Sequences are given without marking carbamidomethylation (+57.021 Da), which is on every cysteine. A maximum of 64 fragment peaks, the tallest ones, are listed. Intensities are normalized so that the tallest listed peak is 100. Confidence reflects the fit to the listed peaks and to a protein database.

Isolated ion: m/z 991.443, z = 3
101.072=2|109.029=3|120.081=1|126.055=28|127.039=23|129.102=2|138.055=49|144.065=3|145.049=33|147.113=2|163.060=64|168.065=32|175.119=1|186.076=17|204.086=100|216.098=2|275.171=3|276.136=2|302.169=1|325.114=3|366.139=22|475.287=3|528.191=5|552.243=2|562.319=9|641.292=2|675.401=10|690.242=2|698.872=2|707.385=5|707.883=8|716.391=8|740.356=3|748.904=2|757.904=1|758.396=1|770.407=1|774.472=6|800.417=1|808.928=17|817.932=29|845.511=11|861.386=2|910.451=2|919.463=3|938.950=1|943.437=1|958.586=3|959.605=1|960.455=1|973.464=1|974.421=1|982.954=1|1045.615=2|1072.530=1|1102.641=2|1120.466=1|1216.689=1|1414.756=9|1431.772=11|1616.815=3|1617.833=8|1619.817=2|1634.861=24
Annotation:
147.113 y1+
275.171 y3+
475.287 y5+
562.319 y6+
675.401 y7+
774.472 y8+
845.511 y9+
958.586 y10+
1045.615 y11+
1102.641 y12+
1216.689 y13+
216.098 b2+
129.102 y1-H2O+
641.292 b7-NH3+
740.356 b8-NH3+
101.072 a1+
138.055 ox HexNAc fragment
144.065 ox HexNAc fragment
168.065 ox HexNAc-2H2O
186.076 ox HexNAc-H2O
204.086 ox HexNAc
366.139 ox HexHexNAc
528.191 ox Hex2HexNAc
716.391 Y0++
817.932 Y1++
919.463 Y2++
1431.772 Y0+
1634.861 Y1+
Top candidate: QSN[+1540.5285]GSIAVISSLAGK
Confidence in the match: fairly high
Modified residues: an N-glycan of composition HexNAc2Hex7 on N3; Formula: C118H202N20O67; Theoretical neutral mass: 2971.3014 Da; Matched intensity: 61%; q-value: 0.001; Measured neutral mass: 2971.307 Da

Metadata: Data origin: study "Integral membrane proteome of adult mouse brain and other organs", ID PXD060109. The sample under study is from Mus musculus. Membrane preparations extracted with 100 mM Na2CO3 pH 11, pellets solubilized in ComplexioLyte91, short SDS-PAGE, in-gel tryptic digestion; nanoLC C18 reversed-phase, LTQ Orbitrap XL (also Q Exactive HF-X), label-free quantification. Protease used: trypsin.